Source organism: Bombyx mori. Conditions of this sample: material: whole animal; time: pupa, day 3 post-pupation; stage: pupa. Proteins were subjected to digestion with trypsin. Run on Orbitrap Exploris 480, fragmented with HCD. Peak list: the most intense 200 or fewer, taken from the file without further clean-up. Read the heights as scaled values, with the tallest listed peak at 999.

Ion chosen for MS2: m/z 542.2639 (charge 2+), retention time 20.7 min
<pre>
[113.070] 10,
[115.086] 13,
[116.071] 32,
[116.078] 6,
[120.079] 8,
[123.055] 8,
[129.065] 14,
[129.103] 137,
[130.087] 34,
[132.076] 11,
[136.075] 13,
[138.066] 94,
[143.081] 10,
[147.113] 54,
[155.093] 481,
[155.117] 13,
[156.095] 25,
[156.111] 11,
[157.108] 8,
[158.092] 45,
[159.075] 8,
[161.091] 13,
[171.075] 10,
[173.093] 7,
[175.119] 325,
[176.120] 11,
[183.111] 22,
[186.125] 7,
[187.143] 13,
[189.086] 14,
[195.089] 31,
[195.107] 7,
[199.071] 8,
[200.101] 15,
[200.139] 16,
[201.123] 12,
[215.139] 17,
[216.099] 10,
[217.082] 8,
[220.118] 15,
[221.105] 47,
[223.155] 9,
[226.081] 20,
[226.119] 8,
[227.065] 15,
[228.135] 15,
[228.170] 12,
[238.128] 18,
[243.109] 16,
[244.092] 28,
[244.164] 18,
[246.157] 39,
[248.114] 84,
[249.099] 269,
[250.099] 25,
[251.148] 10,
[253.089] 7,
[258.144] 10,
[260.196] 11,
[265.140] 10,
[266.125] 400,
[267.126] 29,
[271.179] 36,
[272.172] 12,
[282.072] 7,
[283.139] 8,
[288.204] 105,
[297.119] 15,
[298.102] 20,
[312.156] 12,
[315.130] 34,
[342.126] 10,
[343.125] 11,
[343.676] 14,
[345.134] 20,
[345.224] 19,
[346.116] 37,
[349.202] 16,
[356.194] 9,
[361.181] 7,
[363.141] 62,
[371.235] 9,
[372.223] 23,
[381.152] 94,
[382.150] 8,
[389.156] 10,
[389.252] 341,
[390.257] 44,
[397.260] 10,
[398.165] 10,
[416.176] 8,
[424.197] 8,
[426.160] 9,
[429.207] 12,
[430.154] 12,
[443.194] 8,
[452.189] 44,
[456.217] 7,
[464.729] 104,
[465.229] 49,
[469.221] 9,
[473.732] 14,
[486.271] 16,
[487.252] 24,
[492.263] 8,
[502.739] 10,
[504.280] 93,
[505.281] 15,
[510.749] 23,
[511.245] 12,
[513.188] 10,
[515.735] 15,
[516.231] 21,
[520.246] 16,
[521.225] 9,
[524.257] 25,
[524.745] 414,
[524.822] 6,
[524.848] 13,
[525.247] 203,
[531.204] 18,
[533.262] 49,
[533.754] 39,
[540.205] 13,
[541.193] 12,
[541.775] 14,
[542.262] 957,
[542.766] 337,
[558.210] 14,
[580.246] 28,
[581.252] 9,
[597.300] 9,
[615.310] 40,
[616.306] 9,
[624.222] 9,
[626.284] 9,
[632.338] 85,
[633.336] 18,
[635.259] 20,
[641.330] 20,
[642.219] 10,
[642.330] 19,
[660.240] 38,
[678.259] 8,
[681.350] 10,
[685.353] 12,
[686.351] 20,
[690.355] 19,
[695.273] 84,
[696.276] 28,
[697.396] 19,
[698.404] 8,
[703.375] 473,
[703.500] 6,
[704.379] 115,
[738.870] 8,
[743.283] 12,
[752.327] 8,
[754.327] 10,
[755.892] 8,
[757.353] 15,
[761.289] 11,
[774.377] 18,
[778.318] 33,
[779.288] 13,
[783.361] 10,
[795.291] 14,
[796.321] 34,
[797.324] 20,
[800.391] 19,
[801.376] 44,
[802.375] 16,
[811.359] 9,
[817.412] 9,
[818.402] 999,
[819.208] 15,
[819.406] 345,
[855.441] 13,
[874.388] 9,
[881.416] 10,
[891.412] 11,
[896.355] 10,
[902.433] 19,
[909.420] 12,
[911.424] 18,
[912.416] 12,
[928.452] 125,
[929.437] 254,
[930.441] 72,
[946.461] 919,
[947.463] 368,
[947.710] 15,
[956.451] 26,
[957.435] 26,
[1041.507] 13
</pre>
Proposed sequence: HQDAQDTIR
Probability: 0.99
Alternatives: none in contention
Modifications: none
Molecular formula: C43H70N16O17
Matched intensity: 72%
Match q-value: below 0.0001
Protein's organism: Bombyx mori
Measured neutral mass: 1082.513 Da
Fragment matches:
- 175.119: y1
- 288.204: y2
- 389.252: y3
- 504.280: y4
- 632.338: y5
- 703.375: y6
- 818.402: y7
- 946.461: y8
- 473.732: y8 2+
- 266.125: b2
- 381.152: b3
- 452.189: b4
- 580.246: b5
- 695.273: b6
- 796.321: b7
- 157.108: y1-H2O
- 158.092: y1-NH3
- 271.179: y2-NH3
- 372.223: y3-NH3
- 486.271: y4-H2O
- 487.252: y4-NH3
- 615.310: y5-NH3
- 686.351: y6-NH3
- 343.676: y6-NH3 2+
- 800.391: y7-H2O
- 801.376: y7-NH3
- 928.452: y8-H2O
- 929.437: y8-NH3
- 464.729: y8-H2O 2+
- 248.114: b2-H2O
- 249.099: b2-NH3
- 363.141: b3-H2O
- 778.318: b7-H2O
- 238.128: a2
- 424.197: a4
- 533.262: precursor-H2O 2+
- 533.754: precursor-NH3 2+
- 542.262: precursor 2+
- 187.143: internal TI-CO
- 189.086: internal DT-CO
- 199.071: internal DT-H2O
- 200.101: internal AQ
- 215.139: internal TI
- 216.099: internal QD-CO
- 217.082: internal DT
- 244.092: internal QD
- 315.130: internal QDA
- 416.176: internal AQDT
- 250.099: b2-NH3 M+1
- 390.257: y3 M+1
- 465.229: y8-H2O 2+ M+1
- 505.281: y4 M+1
- 542.766: precursor 2+ M+1
- 581.252: b5 M+1
- 633.336: y5 M+1
- 696.276: b6 M+1
- 704.379: y6 M+1
- 797.324: b7 M+1
- 802.375: y7-NH3 M+1
- 819.406: y7 M+1
- 930.441: y8-NH3 M+1
- 947.463: y8 M+1